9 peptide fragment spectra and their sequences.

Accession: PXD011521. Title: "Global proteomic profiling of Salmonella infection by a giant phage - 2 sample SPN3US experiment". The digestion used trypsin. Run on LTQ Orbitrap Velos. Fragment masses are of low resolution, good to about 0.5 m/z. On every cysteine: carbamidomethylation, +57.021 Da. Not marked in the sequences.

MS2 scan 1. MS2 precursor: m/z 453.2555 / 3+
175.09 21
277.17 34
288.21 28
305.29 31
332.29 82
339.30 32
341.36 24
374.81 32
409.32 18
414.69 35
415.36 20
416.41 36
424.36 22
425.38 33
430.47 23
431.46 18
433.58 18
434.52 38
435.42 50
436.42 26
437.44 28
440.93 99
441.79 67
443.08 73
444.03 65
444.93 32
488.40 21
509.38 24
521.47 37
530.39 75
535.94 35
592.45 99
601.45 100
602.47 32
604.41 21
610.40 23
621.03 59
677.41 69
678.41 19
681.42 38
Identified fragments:
ion	m/z
y1 +R	175.09
y2 +I	288.21
y3 +Q	416.41
y4 +N	530.39
y5 +F	677.41
y6²⁺ +A	374.81
y7²⁺ +T	425.38
y11²⁺	601.45
b6	509.38
b7 +T	610.40
b8 +A	681.42
b8²⁺	341.36
b9²⁺ +F	414.69
b11²⁺ +NQ	535.94
b12²⁺ +I	592.45
y5 iso1	678.41
Sequence: VGAAPLTAFNQIR
Confidence: secure, 99%

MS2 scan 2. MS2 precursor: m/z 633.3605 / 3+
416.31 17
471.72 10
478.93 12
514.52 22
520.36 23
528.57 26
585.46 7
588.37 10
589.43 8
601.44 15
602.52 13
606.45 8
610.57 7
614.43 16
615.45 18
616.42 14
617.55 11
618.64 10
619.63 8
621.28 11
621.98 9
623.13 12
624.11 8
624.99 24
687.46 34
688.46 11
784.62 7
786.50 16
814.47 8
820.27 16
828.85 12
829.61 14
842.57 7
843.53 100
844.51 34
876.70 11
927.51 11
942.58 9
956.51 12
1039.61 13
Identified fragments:
ion	m/z
y6	687.46
y7 +V	786.50
y8 +G	843.53
y9 +V	942.58
y9²⁺	471.72
y16²⁺	828.85
b8	842.57
b9 +N	956.51
b9²⁺	478.93
b10²⁺ +V	528.57
b15²⁺	784.62
b17²⁺ +AL	876.70
a8	814.47
b12²⁺ or b6-H2O	606.45
b16²⁺ or y16-H2O²⁺	820.27
y6 iso1	688.46
y8 iso1	844.51
Sequence: IKPDVAAFNVGVNELALK
Confidence: secure, 99%

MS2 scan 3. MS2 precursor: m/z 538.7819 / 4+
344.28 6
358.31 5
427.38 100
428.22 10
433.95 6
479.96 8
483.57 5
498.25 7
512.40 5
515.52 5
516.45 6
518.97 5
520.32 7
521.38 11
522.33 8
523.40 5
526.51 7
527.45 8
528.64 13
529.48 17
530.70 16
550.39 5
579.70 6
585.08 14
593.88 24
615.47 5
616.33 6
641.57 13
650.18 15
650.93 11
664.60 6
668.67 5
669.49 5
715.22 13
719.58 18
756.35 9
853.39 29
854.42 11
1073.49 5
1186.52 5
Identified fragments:
ion	m/z
y6	756.35
y7 +P	853.39
y7²⁺	427.38
y11²⁺	668.67
y12²⁺ +T	719.58
b6	616.33
b7 +V	715.22
b10 +TQE	1073.49
b11 +I	1186.52
b11²⁺	593.88
b12²⁺ +I	650.18
b11-H2O²⁺	585.08
b12-H2O²⁺	641.57
b10-H2O²⁺ or b10-NH3²⁺	528.64
y7 iso1	854.42
Sequence: SLTEQGVTQEIIPPYYSVK
Confidence: probable, 90%

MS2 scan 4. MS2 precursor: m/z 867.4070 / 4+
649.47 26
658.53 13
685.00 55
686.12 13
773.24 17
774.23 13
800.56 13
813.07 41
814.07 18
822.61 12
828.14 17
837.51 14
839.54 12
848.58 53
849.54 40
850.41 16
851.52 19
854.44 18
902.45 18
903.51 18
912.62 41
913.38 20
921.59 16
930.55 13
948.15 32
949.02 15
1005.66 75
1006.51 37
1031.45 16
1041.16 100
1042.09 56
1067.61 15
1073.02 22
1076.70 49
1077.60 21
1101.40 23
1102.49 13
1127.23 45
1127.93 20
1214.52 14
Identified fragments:
ion	m/z
y8	837.51
y15²⁺	848.58
y16²⁺ +Q	912.62
y17²⁺ +A	948.15
y18²⁺ +D	1005.66
y19²⁺ +A	1041.16
y20²⁺ +A	1076.70
y21²⁺ +T	1127.23
y30³⁺	1073.02
b6	773.24
b10	1101.40
b11 +L	1214.52
b16²⁺	822.61
y14²⁺ or y23³⁺	813.07
b10 iso1	1102.49
Sequence: YSYDMLGEAALTAADAQAYM(+15.99)VSYQQAIHAIGK
Confidence: probable, 90%

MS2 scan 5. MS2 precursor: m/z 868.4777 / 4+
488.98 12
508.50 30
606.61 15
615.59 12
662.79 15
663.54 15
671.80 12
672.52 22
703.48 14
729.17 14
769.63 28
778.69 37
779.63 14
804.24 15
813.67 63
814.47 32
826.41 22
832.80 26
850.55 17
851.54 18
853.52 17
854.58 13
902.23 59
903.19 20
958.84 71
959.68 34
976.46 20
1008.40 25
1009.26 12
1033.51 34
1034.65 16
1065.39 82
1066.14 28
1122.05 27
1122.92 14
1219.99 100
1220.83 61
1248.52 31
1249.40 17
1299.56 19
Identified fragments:
ion	m/z
y16²⁺	853.52
y17²⁺ +P	902.23
y18²⁺ +L	958.84
y19²⁺ +V	1008.40
y20²⁺ +N	1065.39
y21²⁺ +L	1122.05
y23²⁺ +PV	1219.99
y23³⁺	813.67
y24²⁺ +G	1248.52
y24³⁺	832.80
b7	703.48
b8 +T	804.24
b10 +AT	976.46
b10²⁺	488.98
b11 +G	1033.51
b13²⁺ +PV	615.59
b14²⁺ +L	671.80
b15²⁺ +N	729.17
b16²⁺ +V	778.69
b11 iso1	1034.65
Sequence: RM(+15.99)GSAALTATGPVLNVLPLAVNLHATEDLPTLAK
Confidence: probable, 90%

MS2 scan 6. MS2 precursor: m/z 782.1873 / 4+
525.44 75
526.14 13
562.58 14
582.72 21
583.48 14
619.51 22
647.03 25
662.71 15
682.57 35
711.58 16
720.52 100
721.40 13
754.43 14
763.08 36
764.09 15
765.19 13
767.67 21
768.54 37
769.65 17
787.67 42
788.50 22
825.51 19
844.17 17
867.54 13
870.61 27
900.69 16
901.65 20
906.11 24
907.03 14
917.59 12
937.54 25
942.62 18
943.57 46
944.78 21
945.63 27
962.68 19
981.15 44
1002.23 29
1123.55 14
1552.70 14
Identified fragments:
ion	m/z
y6	767.67
y12²⁺	647.03
y13²⁺ +A	682.57
y15²⁺ +PL	787.67
y15³⁺	525.44
y16²⁺ +I	844.17
y17²⁺ +D	901.65
y19²⁺ +NS	1002.23
y24³⁺	900.69
y25³⁺ +Q	943.57
y26³⁺ +L	981.15
b8	937.54
b9 +W	1123.55
b9²⁺	562.58
b10²⁺ +N	619.51
b12²⁺ +SD	720.52
b13 +I	1552.70
b16²⁺ +PLA	917.59
b14²⁺ or y22³⁺	825.51
Sequence: NALQLLHFWNSDIPLAQGAATPLLRPLR
Confidence: probable, 90%

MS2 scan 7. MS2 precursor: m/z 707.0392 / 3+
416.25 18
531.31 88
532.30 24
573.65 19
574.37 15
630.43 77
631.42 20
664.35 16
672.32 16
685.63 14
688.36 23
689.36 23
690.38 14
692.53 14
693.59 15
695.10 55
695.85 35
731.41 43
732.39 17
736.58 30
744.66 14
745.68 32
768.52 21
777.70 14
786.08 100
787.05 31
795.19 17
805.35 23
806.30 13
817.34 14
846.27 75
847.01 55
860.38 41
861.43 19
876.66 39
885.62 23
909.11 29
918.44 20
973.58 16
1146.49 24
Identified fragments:
ion	m/z
y3 +IQR	416.25
y4 +D	531.31
y6 +TV	731.41
y7 +E	860.38
y8 +L	973.58
y16²⁺	885.62
b7	805.35
b8 +L	918.44
b10 +EV	1146.49
b10²⁺	573.65
b12²⁺ +LE	695.10
b13²⁺ +T	745.68
b14²⁺ +V	795.19
b16²⁺ +DI	909.11
b13-H2O²⁺	736.58
b14-H2O²⁺	786.08
y5 or b11²⁺	630.43
y4 iso1	532.30
y6 iso1	732.39
b7 iso1	806.30
y7 iso1	861.43
Sequence: WYSGPTLLEVLETVDIQR
Confidence: secure, 99%

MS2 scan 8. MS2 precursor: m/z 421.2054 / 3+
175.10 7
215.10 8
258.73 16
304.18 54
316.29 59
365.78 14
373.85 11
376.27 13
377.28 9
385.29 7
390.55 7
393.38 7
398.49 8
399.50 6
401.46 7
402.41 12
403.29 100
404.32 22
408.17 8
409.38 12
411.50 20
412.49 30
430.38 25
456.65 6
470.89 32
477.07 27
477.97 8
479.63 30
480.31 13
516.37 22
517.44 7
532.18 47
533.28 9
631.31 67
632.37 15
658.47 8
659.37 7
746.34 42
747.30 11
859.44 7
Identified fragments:
ion	m/z
y1 +R	175.10
y2 +E	304.18
y3 +V	403.29
y4 +L	516.37
y4²⁺	258.73
y6²⁺ +VD	365.78
y7²⁺ +A	401.46
b2 +VD	215.10
b5 +DMA	532.18
b7 +VD	746.34
b7²⁺	373.85
b8 +L	859.44
b8²⁺	430.38
b9²⁺ +V	479.63
y3-H2O	385.29
b9-H2O²⁺	470.89
b6²⁺ or y5²⁺	316.29
b6 or y5	631.31
y3 iso1	404.32
y4 iso1	517.44
b5 iso1	533.28
b7 iso1	747.30
Sequence: VDDMAVDLVER
Confidence: secure, 99%

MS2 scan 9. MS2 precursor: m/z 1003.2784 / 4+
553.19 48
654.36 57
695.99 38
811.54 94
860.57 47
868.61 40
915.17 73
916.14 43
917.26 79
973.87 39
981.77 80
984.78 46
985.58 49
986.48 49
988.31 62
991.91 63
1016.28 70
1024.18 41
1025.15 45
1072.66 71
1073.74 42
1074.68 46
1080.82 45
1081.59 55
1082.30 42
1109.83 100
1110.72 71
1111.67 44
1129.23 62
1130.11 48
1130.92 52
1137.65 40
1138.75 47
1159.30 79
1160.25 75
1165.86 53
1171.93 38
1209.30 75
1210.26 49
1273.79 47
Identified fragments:
ion	m/z
y21²⁺	1138.75
b6	553.19
b17²⁺	811.54
b21²⁺	1025.15
b22²⁺ +I	1081.59
Sequence: (-17.03)-QEAALGAGAAHSEALNFIVNTILAQKPELSAQLTSIGHR
Confidence: probable, 90%